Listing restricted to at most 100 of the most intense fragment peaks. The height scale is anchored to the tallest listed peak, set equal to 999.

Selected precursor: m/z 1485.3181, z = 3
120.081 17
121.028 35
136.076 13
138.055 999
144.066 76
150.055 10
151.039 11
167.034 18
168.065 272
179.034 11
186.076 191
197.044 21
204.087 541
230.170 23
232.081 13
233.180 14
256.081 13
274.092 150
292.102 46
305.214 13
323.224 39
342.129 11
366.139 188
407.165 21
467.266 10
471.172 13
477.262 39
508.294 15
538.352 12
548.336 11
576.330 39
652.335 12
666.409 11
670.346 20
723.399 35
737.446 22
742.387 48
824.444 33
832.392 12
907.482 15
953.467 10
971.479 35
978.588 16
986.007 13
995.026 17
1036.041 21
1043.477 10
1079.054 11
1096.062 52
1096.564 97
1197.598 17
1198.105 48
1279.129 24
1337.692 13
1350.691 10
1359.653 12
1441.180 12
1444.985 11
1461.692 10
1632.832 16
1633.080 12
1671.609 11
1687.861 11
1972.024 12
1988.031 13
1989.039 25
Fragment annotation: no ion series assigned
Plausible peptides: no confident match
Observed mass: 4452.932 Da

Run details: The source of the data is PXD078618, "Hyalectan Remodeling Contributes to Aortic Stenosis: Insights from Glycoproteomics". Sample: Homo sapiens. Protease used: trypsin. Note that the data were acquired on Orbitrap Ascend with HCD fragmentation.